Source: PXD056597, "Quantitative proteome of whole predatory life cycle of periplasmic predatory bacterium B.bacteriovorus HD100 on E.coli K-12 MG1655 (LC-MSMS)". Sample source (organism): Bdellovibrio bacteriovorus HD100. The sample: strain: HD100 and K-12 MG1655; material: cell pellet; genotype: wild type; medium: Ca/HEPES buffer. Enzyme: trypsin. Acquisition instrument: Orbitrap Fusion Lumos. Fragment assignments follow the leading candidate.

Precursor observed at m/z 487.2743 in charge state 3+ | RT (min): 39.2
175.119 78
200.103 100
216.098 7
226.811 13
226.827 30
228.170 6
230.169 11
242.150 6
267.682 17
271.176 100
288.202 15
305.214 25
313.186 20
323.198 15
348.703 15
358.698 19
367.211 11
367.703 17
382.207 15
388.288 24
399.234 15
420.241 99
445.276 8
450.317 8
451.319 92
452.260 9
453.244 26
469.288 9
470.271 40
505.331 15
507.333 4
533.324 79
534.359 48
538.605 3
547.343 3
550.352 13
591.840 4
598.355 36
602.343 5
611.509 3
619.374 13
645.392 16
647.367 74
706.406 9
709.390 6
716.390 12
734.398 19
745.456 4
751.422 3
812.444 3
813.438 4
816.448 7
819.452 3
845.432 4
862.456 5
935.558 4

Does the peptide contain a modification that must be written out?
Yes. What should be reported: a TMTpro tag on the N-terminus, oxidation on M6 and a TMTpro tag on K7.

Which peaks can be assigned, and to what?
m/z 451.319: y1
m/z 598.355: y2
m/z 813.438: y4
m/z 420.241: b1
m/z 533.324: b2
m/z 647.367: b3
m/z 734.398: b4
m/z 862.456: b5
m/z 534.359: y2-CH4SO
m/z 709.390: y3-NH3
m/z 716.390: b4-H2O
m/z 845.432: b5-NH3
m/z 505.331: a2
m/z 619.374: a3
m/z 706.406: a4
m/z 305.214: cleaved tag

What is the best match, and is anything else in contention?
(tmtpro)-DLNSQM(ox)K(tmtpro) (firm, 99%)

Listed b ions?
b1, b2, b3, b4 and b5.